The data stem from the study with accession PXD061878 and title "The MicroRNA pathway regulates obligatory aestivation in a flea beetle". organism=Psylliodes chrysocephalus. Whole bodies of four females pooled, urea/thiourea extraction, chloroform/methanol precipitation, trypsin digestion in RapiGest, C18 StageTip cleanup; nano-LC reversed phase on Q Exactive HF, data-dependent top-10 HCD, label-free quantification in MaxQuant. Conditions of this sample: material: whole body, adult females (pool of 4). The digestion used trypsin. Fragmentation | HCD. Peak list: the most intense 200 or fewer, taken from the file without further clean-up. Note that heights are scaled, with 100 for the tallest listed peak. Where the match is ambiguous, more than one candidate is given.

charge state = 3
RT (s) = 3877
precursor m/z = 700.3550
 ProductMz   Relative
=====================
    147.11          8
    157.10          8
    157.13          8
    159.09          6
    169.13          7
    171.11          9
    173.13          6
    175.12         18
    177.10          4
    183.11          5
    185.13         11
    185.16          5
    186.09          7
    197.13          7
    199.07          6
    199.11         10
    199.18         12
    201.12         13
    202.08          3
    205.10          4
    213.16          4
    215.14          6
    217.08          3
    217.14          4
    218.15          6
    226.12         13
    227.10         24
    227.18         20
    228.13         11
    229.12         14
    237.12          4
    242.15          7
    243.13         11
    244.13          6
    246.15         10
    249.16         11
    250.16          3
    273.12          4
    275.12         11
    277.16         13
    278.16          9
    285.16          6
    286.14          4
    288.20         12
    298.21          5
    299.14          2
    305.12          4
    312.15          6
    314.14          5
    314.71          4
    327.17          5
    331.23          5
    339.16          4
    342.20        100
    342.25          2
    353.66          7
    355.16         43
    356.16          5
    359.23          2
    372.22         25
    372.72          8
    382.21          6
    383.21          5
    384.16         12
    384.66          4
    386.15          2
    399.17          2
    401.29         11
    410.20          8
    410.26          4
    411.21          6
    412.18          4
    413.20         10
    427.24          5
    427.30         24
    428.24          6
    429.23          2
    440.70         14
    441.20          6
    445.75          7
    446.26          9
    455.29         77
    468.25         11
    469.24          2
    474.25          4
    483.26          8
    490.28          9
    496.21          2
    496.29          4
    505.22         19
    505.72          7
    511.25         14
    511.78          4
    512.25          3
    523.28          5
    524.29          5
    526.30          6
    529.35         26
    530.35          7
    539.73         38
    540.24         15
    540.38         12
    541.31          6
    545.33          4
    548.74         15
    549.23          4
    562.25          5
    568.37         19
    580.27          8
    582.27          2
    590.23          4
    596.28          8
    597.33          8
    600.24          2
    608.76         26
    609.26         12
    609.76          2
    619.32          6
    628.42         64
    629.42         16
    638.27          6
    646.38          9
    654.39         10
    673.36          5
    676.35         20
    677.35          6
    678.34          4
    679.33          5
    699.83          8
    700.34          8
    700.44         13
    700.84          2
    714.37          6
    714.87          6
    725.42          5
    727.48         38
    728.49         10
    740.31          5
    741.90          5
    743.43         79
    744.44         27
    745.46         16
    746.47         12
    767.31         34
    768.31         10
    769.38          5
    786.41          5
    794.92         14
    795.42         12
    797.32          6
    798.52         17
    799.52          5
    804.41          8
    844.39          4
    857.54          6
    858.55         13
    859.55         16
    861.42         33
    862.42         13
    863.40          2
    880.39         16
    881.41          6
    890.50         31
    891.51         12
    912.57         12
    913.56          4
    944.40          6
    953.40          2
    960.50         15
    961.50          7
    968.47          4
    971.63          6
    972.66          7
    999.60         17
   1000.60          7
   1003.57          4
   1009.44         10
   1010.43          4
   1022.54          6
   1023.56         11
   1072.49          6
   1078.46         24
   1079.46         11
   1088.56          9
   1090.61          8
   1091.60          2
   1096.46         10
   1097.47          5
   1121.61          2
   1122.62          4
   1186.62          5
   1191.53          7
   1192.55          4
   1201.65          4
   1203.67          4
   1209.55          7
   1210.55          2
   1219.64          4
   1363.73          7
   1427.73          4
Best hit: HHFSEELESLFPTVDLAK
Conf.: 0.99
Modified residues: none
Elemental formula: C96H143N23O30
Monoisotopic mass: 2098.0371 Da
Error: +2.9 ppm
Explained intensity: 27%
Cleavages seen: 14 of 17
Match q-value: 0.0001
Protein match: MICOS complex subunit MIC60 (PSYICH_LOCUS14393, A0A9P0D8Y2)
Residues whose order the peaks leave open: F3-E5
Explained peaks:
147.11 y1
218.15 y2
331.23 y3
446.26 y4
545.33 y5
646.38 y6
743.43 y7
372.22 y7 2+
890.50 y8
445.75 y8 2+
1003.57 y9
1090.61 y10
275.12 b2
638.27 b5
767.31 b6
384.16 b6 2+
880.39 b7
440.70 b7 2+
1009.44 b8
505.22 b8 2+
1096.46 b9
548.74 b9 2+
1209.55 b10
201.12 y2-NH3
429.23 y4-NH3
725.42 y7-H2O
1201.65 y11-H2O
496.21 b8-H2O 2+
1078.46 b9-H2O
539.73 b9-H2O 2+
1191.53 b10-H2O
596.28 b10-H2O 2+
597.33 int(PTVDLA)
384.66 b6 2+ isotope
441.20 b7 2+ isotope
505.72 b8 2+ isotope
540.24 b9-H2O 2+ isotope
549.23 b9 2+ isotope
744.44 y7 isotope
768.31 b6 isotope
891.51 y8 isotope
1079.46 b9-H2O isotope
1091.60 y10 isotope
1097.47 b9 isotope
1210.55 b10 isotope